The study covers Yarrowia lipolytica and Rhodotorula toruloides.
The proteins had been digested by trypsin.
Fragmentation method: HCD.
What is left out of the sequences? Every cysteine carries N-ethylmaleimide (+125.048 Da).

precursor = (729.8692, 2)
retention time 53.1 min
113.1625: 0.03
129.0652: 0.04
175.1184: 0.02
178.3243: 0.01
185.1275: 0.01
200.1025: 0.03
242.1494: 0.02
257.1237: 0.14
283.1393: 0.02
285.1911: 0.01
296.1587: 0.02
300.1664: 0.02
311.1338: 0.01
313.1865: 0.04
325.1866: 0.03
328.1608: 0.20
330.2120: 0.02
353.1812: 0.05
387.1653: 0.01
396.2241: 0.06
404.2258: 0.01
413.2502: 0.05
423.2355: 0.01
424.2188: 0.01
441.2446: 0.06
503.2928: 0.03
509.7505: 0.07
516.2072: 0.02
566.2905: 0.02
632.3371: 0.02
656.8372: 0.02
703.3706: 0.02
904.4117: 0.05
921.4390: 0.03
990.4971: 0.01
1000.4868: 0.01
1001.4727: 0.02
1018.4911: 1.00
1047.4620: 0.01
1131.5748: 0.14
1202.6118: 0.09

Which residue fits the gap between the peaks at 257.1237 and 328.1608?
Observed difference: 71.0371. Matching residue: alanine (A). Residue mass: 71.0371.

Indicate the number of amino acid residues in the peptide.
The peptide has 13 residues.

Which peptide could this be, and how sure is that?
GAQALPW[Dioxidation]AEVTQR
Match confidence: 0.90

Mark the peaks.
1018.4911 y8
328.1608 b4
257.1237 b3
1131.5748 y9
1202.6118 y10
509.7505 y8^2
441.2446 b5
413.2502 a5
904.4117 y7-NH3
313.1865 internal-QAL
129.0652 b2
200.1025 internal-AQ
503.2928 y4
921.4390 y7
300.1664 a4
703.3706 y6
175.1184 y1
566.2905 y9^2
516.2072 internal-PW[Dioxidation]AE
656.8372 y11-H2O^2
632.3371 y5
1001.4727 y8-NH3
404.2258 y3
424.2188 b5-NH3
311.1338 b4-NH3
387.1653 internal-PW[Dioxidation]A
423.2355 b5-H2O
185.1275 internal-AL
1000.4868 y8-H2O